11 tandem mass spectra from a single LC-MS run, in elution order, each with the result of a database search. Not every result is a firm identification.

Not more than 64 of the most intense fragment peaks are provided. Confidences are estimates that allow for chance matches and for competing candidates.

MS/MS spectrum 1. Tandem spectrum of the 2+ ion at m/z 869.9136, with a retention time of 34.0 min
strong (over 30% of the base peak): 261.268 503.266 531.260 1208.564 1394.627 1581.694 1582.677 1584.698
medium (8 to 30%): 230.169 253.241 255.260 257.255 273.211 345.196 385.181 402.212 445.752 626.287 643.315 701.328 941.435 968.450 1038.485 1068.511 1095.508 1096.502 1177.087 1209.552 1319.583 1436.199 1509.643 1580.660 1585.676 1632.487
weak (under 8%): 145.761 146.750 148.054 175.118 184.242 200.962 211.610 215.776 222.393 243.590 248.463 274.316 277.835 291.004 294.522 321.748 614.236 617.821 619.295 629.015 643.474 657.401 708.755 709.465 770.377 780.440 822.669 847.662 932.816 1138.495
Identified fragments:
* 175.118 = y1 +R
* 643.315 = y7
* 941.435 = y10 +P[Oxidation]GQ
* 1038.485 = y11 +P
* 1095.508 = y12 +G
* 1208.564 = y13 +P[Oxidation]
* 1394.627 = y15 +GE
* 345.196 = b1 +[TMT6plex]-D
* 402.212 = b2 +G
* 531.260 = b3 +E
* 701.328 = b5 +P[Oxidation]G
* 968.450 = b8 +PP[Oxidation]G
* 1096.502 = b9 +Q
* 385.181 = y4-NH3
* 503.266 = a3
* 1068.511 = a9
* 230.169 = tag ion
Leading candidate: [TMT6plex]-DGEP[Oxidation]GPP[Oxidation]GQPGSP[Oxidation]GGR
Est. probability: 70%
Alternative assignments: none in contention

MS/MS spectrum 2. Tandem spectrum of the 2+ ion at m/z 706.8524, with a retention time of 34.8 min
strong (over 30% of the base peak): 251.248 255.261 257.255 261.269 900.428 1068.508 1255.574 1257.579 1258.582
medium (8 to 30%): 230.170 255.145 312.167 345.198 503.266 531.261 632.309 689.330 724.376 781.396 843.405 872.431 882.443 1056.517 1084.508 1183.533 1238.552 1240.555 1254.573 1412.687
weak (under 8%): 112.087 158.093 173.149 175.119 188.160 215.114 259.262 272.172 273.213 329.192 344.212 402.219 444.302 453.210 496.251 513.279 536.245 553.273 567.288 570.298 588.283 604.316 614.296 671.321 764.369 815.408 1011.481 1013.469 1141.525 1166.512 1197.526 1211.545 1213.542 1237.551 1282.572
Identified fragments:
* 175.119 = y1 +R
* 272.172 = y2 +P
* 329.192 = y3 +G
* 513.279 = y5 +P[Oxidation]A
* 570.298 = y6 +G
* 724.376 = y8 +PG
* 781.396 = y9 +G
* 882.443 = y10 +T
* 1011.481 = y11 +E
* 1068.508 = y12 +G
* 345.198 = b1 +[TMT6plex]-D
* 402.219 = b2 +G
* 531.261 = b3 +E
* 632.309 = b4 +T
* 689.330 = b5 +G
* 843.405 = b7 +PG
* 900.428 = b8 +G
* 1013.469 = b9 +P[Oxidation]
* 1084.508 = b10 +A
* 1141.525 = b11 +G
* 158.093 = y1-NH3
* 255.145 = y2-NH3
* 312.167 = y3-NH3
* 496.251 = y5-NH3
* 553.273 = y6-NH3
* 764.369 = y9-NH3
* 614.296 = b4-H2O
* 671.321 = b5-H2O
* 503.266 = a3
* 604.316 = a4
* 815.408 = a7
* 872.431 = a8
* 1056.517 = a10
* 453.210 = int PGGP[Oxidation]AG
* 112.087 = R-NH3 immonium
* 230.170 = tag ion
Leading candidate: [TMT6plex]-DGETGPGGP[Oxidation]AGPR
Est. probability: 90%
Alternative assignments: none in contention

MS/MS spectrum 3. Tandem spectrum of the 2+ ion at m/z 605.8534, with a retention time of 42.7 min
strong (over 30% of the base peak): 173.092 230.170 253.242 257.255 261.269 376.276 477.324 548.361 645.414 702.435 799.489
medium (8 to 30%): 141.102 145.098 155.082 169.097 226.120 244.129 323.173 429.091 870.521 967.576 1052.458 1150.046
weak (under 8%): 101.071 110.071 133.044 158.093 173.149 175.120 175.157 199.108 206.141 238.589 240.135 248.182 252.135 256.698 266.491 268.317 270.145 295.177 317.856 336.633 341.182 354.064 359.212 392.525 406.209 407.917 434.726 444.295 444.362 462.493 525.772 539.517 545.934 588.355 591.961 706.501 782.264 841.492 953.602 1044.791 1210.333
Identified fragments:
* 376.276 = y1 +K[TMT6plex]
* 477.324 = y2 +T
* 548.361 = y3 +A
* 645.414 = y4 +P
* 702.435 = y5 +G
* 799.489 = y6 +P
* 870.521 = y7 +A
* 967.576 = y8 +P
* 173.092 = b2 +TA
* 244.129 = b3 +A
* 341.182 = b4 +P
* 155.082 = b2-H2O
* 226.120 = b3-H2O
* 323.173 = b4-H2O
* 145.098 = a2
* 141.102 = int AP-CO
* 169.097 = int AP
* 240.135 = int AAP
* 252.135 = int PGP
* 270.145 = int PAT
* 230.170 = tag ion
Leading candidate: TAAPAPGPATK[TMT6plex]
Est. probability: 99%
Alternative assignments: none in contention

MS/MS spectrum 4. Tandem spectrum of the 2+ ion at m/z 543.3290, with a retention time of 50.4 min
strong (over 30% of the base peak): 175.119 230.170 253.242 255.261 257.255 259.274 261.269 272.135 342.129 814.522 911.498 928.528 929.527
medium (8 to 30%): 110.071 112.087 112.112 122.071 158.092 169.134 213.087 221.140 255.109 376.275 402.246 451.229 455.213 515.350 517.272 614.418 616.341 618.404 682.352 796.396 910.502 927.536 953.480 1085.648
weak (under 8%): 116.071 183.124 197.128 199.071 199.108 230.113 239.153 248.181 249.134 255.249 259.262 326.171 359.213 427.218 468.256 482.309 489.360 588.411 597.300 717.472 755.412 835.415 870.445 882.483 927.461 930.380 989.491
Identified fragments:
* 376.275 = y1 +K[TMT6plex]
* 489.360 = y2 +L
* 618.404 = y3 +E
* 717.472 = y4 +V
* 814.522 = y5 +P
* 272.135 = b2 +RD
* 468.256 = b4 +PV
* 597.300 = b5 +E
* 255.109 = b2-NH3
* 451.229 = b4-NH3
* 1085.648 = prec
* 112.087 = R-NH3 immonium
* 230.170 = tag ion
Leading candidate: RDPVELK[TMT6plex]
Est. probability: 80%
Alternative assignments: none in contention

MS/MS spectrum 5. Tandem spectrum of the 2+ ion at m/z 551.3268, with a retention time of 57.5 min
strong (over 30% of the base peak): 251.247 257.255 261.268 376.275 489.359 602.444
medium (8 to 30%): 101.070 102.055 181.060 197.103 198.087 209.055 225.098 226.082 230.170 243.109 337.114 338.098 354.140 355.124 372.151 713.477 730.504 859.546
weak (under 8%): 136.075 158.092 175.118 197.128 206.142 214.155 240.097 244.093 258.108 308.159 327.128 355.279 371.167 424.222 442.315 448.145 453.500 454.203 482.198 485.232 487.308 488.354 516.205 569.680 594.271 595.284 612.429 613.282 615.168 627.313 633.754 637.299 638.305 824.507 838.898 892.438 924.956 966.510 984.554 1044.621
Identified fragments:
* 376.275 = y1 +K[TMT6plex]
* 489.359 = y2 +L
* 602.444 = y3 +I
* 730.504 = y4 +Q
* 859.546 = y5 +E
* 243.109 = b2 +QN
* 372.151 = b3 +E
* 713.477 = y4-NH3
* 225.098 = b2-H2O
* 226.082 = b2-NH3
* 354.140 = b3-H2O
* 355.124 = b3-NH3
* 482.198 = b4-H2O
* 595.284 = b5-H2O
* 101.070 = a1
* 240.097 = int EQ-H2O
* 244.093 = int NE
* 258.108 = int EQ
* 485.232 = int NEQI
* 102.055 = E immonium
* 230.170 = tag ion
Leading candidate: QNEQILK[TMT6plex]
Est. probability: 99%
Alternative assignments: none in contention

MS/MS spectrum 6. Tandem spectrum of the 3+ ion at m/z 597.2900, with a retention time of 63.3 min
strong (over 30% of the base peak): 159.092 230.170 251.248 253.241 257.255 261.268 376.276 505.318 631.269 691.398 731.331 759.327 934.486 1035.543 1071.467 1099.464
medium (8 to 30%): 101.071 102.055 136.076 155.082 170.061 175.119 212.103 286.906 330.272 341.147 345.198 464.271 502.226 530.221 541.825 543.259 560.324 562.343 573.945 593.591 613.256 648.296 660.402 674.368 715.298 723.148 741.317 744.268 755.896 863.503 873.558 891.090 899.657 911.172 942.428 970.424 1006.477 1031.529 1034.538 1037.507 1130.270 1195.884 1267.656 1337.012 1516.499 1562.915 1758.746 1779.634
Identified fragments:
* 376.276 = y1 +K[TMT6plex]
* 505.318 = y2 +E
* 691.398 = y3 +W
* 934.486 = y6 +GGE
* 1031.529 = y7 +P
* 530.221 = b4
* 631.269 = b5 +T
* 759.327 = b6 +Q
* 970.424 = b9 +PGG
* 1099.464 = b10 +E
* 674.368 = y3-NH3
* 613.256 = b5-H2O
* 741.317 = b6-H2O
* 102.055 = a1
* 502.226 = a4
* 731.331 = a6
* 942.428 = a9
* 1071.467 = a10
* 212.103 = int PGG
* 341.147 = int PGGE
* 101.071 = Q immonium
* 159.092 = W immonium
* 230.170 = tag ion
Leading candidate: ERDETQPGGEWEK[TMT6plex]
Est. probability: 99%
Alternative assignments: none in contention

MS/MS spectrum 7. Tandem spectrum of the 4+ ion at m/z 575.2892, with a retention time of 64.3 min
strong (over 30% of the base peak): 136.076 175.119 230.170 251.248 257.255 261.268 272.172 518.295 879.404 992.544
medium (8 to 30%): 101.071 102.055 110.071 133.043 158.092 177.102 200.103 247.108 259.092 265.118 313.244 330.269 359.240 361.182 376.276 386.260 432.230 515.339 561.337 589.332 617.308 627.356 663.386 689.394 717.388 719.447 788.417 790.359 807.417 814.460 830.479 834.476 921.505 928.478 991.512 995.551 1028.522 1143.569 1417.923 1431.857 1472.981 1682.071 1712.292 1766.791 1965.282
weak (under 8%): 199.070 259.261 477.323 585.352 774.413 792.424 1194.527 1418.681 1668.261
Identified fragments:
* 175.119 = y1 +R
* 515.339 = y4 +ALR
* 830.479 = y7 +SVE
* 1418.681 = y12
* 518.295 = b2 +C[Carbamidomethyl]K[TMT6plex]
* 589.332 = b3 +A
* 717.388 = b4 +Q
* 158.092 = y1-NH3
* 627.356 = y5-NH3
* 928.478 = y8-NH3
* 1143.569 = y10-NH3
* 133.043 = a1
* 561.337 = a3
* 689.394 = a4
* 101.071 = Q immonium
* 102.055 = E immonium
* 136.076 = Y immonium
* 230.170 = tag ion
Leading candidate: C[Carbamidomethyl]K[TMT6plex]AQYEESQDSVEALRR
Est. probability: 90%
Alternative assignments: none in contention

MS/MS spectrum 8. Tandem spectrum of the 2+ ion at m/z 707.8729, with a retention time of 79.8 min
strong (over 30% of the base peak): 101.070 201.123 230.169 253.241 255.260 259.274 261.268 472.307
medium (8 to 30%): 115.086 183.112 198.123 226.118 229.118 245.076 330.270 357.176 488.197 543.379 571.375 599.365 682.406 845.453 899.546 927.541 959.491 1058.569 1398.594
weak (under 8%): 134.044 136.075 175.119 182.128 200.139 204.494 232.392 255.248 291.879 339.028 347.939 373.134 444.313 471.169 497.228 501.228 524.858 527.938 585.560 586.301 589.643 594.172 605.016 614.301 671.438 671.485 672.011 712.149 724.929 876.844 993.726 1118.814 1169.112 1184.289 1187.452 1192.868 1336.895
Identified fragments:
* 134.044 = y1 +D
* 488.197 = y4 +PQE
* 845.453 = y5 +K[TMT6plex]
* 959.491 = y6 +N
* 1058.569 = y7 +V
* 229.118 = b2 +DL
* 357.176 = b3 +Q
* 927.541 = b6 +VNK[TMT6plex]
* 245.076 = y2-H2O
* 373.134 = y3-H2O
* 471.169 = y4-NH3
* 201.123 = a2
* 899.546 = a6
* 571.375 = int VNK[TMT6plex]
* 101.070 = Q immonium
* 230.169 = tag ion
Leading candidate: DLQVNK[TMT6plex]PQED
Est. probability: 99%
Alternative assignments: none in contention

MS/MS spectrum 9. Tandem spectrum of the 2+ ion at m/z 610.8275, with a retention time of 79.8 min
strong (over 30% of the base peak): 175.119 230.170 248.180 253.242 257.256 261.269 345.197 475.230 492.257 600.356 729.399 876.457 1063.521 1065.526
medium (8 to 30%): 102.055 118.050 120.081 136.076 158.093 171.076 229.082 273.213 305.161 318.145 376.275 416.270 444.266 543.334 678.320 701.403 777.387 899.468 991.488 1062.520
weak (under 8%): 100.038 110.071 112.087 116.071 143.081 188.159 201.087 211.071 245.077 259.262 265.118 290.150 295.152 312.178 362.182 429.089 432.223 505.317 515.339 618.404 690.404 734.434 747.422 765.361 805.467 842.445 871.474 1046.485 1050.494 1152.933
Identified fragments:
* 175.119 = y1 +R
* 492.257 = y4 +P[Oxidation]GF
* 678.320 = y6 +GE
* 777.387 = y7 +V
* 876.457 = y8 +V
* 345.197 = b1 +[TMT6plex]-D
* 444.266 = b2 +V
* 543.334 = b3 +V
* 600.356 = b4 +G
* 729.399 = b5 +E
* 842.445 = b6 +P[Oxidation]
* 899.468 = b7 +G
* 158.093 = y1-NH3
* 305.161 = y2-NH3
* 362.182 = y3-NH3
* 475.230 = y4-NH3
* 416.270 = a2
* 515.339 = a3
* 701.403 = a5
* 871.474 = a7
* 143.081 = int P[Oxidation]G-CO
* 171.076 = int P[Oxidation]G
* 318.145 = int P[Oxidation]GF
* 102.055 = E immonium
* 112.087 = R-NH3 immonium
* 120.081 = F immonium
* 230.170 = tag ion
Leading candidate: [TMT6plex]-DVVGEP[Oxidation]GFR
Est. probability: 90%
Alternative assignments: none in contention

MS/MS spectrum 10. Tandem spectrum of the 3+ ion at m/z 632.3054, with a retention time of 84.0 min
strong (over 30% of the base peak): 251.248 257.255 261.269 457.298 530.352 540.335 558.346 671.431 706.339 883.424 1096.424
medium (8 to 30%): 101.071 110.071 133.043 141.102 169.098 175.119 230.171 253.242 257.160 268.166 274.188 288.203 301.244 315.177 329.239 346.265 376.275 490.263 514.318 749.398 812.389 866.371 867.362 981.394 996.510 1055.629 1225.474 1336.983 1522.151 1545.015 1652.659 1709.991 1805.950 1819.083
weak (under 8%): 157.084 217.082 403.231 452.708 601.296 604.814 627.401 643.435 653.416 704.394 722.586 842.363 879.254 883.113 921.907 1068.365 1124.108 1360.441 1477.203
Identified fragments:
* 175.119 = y1 +R
* 274.188 = y2 +V
* 403.231 = y3 +E
* 490.263 = y4 +S
* 706.339 = y6 +SE
* 866.371 = y7 +C[Carbamidomethyl]
* 981.394 = y8 +D
* 1096.424 = y9 +N[Deamidated]
* 329.239 = b1 +[TMT6plex]-V
* 457.298 = b2 +Q
* 558.346 = b3 +T
* 671.431 = b4 +L
* 257.160 = y2-NH3
* 601.296 = y5-H2O
* 540.335 = b3-H2O
* 653.416 = b4-H2O
* 301.244 = a1
* 530.352 = a3
* 643.435 = a4
* 217.082 = int SE
* 101.071 = Q immonium
* 133.043 = C(cam) immonium
* 230.171 = tag ion
Leading candidate: [TMT6plex]-VQTLQN[Deamidated]DC[Carbamidomethyl]SESEVR
Est. probability: 90%
Alternative assignments: none in contention

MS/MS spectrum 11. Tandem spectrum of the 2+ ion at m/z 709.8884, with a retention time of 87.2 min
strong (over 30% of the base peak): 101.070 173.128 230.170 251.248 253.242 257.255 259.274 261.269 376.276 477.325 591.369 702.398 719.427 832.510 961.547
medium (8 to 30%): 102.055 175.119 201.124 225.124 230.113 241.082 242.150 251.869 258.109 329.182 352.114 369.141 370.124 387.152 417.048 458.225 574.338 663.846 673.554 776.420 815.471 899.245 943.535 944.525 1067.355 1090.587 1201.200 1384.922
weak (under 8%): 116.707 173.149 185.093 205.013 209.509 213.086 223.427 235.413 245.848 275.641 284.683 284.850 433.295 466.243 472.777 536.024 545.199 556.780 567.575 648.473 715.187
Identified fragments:
* 376.276 = y1 +K[TMT6plex]
* 477.325 = y2 +T
* 591.369 = y3 +N
* 719.427 = y4 +Q
* 832.510 = y5 +L
* 961.547 = y6 +E
* 1090.587 = y7 +E
* 201.124 = b2 +SL
* 329.182 = b3 +Q
* 458.225 = b4 +E
* 574.338 = y3-NH3
* 702.398 = y4-NH3
* 943.535 = y6-H2O
* 944.525 = y6-NH3
* 173.128 = a2
* 369.141 = int QEE-H2O
* 387.152 = int QEE
* 101.070 = Q immonium
* 102.055 = E immonium
* 230.170 = tag ion
Leading candidate: SLQEELQNTK[TMT6plex]
Est. probability: 99%
Alternative assignments: none in contention

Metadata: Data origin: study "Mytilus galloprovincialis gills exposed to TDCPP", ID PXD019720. The sample comes from Mytilus galloprovincialis. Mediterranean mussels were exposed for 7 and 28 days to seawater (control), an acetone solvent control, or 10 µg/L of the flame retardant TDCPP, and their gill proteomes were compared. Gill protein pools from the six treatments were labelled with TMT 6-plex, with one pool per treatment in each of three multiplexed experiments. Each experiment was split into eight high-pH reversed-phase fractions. The digesting enzyme was trypsin. Measured on LTQ Orbitrap Elite.